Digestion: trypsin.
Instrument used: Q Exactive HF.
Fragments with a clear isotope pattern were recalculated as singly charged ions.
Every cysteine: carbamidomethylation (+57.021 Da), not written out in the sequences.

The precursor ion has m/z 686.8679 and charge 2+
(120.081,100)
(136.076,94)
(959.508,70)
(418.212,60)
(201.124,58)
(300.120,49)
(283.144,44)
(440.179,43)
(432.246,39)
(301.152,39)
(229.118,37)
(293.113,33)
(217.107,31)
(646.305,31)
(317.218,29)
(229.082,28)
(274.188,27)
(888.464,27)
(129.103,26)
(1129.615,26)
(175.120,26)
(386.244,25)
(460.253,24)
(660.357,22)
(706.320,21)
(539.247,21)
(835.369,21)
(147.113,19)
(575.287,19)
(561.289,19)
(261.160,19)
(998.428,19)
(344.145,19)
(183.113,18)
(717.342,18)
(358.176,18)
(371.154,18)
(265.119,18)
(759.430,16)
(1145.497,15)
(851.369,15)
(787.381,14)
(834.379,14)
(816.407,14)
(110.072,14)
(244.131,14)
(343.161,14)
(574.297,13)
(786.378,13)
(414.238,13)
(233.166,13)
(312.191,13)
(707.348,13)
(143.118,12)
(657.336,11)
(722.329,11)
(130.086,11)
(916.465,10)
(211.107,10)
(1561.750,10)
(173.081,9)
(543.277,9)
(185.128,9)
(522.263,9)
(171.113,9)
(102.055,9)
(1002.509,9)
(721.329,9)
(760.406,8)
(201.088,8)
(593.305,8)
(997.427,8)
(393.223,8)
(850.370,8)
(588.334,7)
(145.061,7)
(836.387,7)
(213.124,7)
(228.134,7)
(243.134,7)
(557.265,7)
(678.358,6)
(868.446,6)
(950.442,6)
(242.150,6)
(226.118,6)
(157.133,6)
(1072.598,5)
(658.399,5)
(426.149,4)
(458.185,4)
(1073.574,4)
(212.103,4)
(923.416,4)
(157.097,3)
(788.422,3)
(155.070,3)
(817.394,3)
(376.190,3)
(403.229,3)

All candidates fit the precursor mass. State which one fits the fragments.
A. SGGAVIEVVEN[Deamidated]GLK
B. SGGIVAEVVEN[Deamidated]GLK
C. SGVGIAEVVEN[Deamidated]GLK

SGVGIAEVVEN[Deamidated]GLK, option C. The b and y ion matches total 8 for A, 10 for B and 14 for C.

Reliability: almost certain
Annotation:
- 959.508: y(9)
- 283.144: b(4)-H2O
- 432.246: y(4)
- 301.152: b(4)
- 317.218: y(3)
- 888.464: y(8)
- 129.103: y(1)-H2O
- 1129.615: y(11)
- 386.244: a(5)
- 660.357: y(6)
- 147.113: y(1)
- 561.289: y(5)
- 344.145: int VEN[Deamidated]
- 759.430: y(7)
- 244.131: b(3)
- 414.238: b(5)
- 130.086: y(1)-NH3
- 543.277: y(5)-H2O
- 102.055: immonium E
- 145.061: b(2)
- 678.358: parent-NH3 2+
- 242.150: int GIA
- 226.118: b(3)-H2O
- 1072.598: y(10)